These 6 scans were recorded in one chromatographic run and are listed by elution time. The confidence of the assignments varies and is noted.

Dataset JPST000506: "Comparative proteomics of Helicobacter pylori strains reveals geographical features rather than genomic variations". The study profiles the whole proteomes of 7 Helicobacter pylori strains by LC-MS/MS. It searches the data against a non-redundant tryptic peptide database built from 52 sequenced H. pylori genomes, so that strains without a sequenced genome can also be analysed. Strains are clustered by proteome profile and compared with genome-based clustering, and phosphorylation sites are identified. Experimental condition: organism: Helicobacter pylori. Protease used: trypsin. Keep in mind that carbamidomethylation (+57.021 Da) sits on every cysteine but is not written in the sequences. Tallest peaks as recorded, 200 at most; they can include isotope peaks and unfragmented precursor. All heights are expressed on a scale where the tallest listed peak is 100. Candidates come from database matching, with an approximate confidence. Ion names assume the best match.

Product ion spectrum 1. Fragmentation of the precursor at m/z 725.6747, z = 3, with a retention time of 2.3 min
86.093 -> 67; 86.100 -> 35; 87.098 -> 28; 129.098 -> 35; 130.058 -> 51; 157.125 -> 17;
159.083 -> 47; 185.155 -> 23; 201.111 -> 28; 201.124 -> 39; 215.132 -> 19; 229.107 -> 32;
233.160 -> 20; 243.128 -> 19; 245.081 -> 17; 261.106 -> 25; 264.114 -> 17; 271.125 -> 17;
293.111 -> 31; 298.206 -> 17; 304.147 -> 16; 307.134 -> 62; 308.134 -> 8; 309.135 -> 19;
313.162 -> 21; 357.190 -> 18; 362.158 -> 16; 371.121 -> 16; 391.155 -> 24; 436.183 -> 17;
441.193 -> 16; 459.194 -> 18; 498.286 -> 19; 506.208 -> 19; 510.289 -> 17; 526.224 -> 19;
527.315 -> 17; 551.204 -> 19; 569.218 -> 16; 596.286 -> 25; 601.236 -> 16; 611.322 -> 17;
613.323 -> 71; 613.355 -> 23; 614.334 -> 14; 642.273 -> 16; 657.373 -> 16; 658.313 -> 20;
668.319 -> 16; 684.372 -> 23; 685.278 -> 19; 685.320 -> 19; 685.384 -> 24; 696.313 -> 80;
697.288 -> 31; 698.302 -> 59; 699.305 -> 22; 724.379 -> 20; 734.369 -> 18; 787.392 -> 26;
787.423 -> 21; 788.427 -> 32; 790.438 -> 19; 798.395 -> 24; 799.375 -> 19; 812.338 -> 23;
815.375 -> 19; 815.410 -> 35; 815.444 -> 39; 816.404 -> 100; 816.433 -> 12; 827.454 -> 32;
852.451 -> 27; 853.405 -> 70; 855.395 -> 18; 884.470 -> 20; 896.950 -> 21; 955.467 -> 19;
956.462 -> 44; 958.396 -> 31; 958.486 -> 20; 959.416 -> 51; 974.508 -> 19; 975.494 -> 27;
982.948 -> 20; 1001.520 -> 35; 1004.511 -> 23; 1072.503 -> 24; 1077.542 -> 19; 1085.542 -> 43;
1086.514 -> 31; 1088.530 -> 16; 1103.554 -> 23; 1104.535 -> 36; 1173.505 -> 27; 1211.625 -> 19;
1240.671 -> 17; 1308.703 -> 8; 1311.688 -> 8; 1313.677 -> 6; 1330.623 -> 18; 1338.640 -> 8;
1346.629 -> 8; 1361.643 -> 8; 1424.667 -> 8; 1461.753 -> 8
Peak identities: none
Ranked matches: unassigned
Precursor neutral mass: 2174.002 Da
Some peaks fit a peptide that may have been co-isolated: RVLEDAMWTLFDPYECK (3+, m/z 725.01): y3 436.183, b5 613.323, b6 684.372, b7 815.410, y7 958.396

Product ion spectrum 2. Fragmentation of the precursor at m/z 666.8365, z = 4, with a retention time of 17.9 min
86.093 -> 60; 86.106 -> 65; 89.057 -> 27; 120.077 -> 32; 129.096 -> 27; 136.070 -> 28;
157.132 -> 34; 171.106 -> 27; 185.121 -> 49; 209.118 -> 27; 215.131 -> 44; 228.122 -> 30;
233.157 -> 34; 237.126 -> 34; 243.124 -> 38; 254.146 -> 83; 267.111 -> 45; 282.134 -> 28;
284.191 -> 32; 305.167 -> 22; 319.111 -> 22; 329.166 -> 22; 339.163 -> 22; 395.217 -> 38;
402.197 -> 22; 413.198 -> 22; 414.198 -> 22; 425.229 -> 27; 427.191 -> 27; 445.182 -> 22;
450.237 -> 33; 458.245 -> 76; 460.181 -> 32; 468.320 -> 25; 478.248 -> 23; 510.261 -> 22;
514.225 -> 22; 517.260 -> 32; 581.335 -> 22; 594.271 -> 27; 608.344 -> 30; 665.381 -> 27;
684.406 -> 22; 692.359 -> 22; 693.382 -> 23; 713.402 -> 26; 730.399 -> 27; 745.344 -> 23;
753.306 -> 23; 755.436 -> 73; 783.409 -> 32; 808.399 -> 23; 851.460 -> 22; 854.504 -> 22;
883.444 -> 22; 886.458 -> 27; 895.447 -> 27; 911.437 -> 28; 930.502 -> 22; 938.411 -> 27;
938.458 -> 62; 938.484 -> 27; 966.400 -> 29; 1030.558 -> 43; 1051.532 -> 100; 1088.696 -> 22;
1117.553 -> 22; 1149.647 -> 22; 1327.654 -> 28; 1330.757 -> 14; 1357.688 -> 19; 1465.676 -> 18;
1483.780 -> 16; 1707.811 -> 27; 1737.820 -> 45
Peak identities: none
Ranked matches: none found
Precursor neutral mass: 2663.317 Da

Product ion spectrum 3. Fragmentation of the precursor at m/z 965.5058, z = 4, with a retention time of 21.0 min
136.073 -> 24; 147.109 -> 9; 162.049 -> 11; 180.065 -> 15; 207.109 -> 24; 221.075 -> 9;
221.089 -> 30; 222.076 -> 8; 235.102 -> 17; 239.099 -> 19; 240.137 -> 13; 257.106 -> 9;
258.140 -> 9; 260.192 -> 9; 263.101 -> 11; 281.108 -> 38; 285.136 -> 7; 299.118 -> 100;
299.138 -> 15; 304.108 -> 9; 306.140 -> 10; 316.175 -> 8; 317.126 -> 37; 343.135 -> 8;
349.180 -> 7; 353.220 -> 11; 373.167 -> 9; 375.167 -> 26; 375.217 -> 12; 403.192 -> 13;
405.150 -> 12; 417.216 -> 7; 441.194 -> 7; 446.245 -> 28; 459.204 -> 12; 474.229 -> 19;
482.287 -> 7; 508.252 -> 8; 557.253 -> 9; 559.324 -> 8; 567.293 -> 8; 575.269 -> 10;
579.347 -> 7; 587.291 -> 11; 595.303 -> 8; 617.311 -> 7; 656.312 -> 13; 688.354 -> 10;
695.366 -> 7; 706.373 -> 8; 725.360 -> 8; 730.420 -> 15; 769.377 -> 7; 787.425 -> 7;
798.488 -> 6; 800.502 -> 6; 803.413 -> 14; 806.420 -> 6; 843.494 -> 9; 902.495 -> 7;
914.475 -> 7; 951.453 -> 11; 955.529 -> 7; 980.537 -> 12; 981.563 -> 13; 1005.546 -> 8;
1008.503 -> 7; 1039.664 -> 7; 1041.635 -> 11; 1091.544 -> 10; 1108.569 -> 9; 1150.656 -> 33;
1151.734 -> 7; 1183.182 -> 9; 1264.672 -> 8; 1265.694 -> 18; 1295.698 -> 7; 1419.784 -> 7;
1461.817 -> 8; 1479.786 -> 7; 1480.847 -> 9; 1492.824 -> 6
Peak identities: none
Ranked matches: unknown
Precursor neutral mass: 3857.994 Da

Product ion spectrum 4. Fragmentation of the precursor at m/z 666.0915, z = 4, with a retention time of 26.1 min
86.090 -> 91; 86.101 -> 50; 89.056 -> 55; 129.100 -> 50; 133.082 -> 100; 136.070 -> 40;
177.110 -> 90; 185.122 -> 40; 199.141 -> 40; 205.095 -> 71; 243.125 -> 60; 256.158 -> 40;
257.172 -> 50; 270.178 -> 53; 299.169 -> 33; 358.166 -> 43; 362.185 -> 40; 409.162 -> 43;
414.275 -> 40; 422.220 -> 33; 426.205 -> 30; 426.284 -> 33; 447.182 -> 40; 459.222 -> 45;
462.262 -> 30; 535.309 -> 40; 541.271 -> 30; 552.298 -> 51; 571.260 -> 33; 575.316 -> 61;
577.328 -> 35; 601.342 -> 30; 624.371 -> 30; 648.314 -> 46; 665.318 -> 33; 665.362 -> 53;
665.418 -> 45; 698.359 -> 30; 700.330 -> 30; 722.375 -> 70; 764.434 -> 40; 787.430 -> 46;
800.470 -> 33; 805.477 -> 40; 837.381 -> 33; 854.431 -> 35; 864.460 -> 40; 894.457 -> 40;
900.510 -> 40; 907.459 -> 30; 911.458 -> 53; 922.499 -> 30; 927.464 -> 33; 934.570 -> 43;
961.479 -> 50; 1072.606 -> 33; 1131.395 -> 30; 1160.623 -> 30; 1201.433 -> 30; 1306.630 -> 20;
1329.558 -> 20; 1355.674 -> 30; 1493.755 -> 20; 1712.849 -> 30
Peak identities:
- 552.298: y4
- 129.100: y1-H2O
- 185.122: b2
- 256.158: b3
- 894.457: y7
- 426.284: b5
- 1355.674: y11
Ranked matches:
1) LAALGVVDSEITHEFNANDLEYLK (85%)
Calculated mass: 2660.3334 Da
Mass error: +1.3 ppm
Precursor neutral mass: 2660.337 Da

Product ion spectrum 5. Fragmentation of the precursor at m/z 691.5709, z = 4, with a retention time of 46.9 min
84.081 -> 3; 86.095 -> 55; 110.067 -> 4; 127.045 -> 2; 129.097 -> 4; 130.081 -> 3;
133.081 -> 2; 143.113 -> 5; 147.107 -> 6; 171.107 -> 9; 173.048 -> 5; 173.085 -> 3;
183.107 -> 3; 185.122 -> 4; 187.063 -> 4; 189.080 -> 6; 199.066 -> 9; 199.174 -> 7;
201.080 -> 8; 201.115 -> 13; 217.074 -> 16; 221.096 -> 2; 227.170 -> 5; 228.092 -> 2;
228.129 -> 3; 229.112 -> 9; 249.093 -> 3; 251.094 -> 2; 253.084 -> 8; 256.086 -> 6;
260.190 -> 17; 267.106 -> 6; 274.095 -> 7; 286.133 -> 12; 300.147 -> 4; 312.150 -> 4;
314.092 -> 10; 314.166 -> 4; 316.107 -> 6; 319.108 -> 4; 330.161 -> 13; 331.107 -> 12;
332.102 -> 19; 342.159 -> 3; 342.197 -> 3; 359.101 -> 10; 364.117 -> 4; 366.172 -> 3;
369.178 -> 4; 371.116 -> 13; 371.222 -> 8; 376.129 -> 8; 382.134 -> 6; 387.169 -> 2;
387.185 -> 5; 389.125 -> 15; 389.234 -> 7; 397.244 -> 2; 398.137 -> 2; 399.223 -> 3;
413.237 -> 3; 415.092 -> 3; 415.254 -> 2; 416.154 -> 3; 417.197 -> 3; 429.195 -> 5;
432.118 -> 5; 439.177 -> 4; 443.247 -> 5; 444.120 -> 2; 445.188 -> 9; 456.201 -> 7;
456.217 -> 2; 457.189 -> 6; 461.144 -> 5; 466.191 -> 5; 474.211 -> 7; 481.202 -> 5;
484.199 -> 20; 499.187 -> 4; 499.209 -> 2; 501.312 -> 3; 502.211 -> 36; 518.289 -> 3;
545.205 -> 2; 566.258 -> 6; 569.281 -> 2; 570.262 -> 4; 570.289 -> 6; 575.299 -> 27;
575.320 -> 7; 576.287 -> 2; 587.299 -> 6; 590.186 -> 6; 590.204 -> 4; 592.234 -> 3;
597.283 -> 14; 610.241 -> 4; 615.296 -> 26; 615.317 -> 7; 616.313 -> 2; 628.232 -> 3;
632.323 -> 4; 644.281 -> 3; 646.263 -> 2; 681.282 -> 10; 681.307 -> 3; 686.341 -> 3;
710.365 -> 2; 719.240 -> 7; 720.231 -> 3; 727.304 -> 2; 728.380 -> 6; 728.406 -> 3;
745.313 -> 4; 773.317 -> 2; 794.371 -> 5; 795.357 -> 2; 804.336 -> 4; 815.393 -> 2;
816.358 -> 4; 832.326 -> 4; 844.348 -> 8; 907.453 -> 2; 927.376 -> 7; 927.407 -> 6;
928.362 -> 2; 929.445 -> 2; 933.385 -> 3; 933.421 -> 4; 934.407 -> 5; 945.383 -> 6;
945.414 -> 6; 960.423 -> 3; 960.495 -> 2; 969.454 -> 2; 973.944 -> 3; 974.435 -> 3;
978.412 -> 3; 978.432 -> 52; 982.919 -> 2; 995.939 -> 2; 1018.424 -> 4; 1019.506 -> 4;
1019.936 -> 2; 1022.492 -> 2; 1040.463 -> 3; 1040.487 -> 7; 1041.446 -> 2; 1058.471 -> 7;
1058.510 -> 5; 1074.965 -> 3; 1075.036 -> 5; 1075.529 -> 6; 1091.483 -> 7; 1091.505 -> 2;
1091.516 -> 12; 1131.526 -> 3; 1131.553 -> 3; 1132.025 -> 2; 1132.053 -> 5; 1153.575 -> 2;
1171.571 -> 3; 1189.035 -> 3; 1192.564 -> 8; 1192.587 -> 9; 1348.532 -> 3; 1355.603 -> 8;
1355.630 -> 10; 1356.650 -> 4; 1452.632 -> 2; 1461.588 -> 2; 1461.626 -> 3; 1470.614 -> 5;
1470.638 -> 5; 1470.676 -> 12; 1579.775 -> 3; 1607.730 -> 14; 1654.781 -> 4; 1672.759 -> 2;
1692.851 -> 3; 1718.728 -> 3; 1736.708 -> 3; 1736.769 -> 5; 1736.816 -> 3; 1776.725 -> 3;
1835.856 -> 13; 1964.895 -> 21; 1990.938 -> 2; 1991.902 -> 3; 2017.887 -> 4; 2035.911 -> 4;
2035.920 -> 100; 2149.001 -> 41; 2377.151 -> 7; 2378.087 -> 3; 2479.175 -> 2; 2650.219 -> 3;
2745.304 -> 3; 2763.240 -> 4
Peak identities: none
Ranked matches: no peptide assigned
Precursor neutral mass: 2762.254 Da

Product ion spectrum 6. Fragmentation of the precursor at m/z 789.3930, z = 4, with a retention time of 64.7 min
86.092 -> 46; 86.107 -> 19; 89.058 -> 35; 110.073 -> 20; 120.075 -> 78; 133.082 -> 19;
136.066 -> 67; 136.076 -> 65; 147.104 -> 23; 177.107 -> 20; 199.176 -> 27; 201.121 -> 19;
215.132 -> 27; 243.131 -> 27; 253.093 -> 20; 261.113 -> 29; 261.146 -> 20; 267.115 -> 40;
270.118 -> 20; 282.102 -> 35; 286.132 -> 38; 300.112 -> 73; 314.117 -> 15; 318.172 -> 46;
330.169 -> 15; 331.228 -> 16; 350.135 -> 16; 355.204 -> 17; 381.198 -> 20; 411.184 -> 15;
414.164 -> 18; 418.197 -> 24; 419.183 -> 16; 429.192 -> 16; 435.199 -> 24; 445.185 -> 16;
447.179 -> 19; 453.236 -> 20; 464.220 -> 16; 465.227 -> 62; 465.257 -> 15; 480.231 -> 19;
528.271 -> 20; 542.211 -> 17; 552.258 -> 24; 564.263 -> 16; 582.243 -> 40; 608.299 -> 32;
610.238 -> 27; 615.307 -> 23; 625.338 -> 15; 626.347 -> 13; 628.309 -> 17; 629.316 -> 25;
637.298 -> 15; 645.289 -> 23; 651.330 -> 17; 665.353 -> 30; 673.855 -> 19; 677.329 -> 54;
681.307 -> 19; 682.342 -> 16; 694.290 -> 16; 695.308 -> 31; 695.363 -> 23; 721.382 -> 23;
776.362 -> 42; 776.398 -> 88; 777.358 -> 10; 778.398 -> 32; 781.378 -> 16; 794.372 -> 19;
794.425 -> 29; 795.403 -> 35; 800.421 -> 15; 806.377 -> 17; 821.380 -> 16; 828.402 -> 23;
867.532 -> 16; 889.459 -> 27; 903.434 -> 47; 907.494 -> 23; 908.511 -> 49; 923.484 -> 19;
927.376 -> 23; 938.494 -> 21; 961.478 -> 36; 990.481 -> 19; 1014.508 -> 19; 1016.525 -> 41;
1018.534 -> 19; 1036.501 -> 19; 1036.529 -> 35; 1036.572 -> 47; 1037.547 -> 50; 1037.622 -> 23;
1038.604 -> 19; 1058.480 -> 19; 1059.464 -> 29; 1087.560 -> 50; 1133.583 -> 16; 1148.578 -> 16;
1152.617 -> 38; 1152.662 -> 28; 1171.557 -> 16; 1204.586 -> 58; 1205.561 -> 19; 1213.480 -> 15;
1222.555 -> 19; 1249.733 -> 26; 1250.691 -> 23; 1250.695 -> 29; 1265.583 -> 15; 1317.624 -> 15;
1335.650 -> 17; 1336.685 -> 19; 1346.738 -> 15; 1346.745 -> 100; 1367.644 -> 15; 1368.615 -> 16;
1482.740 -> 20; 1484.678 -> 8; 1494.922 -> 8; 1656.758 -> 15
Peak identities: none
Ranked matches: none found
Precursor neutral mass: 3153.543 Da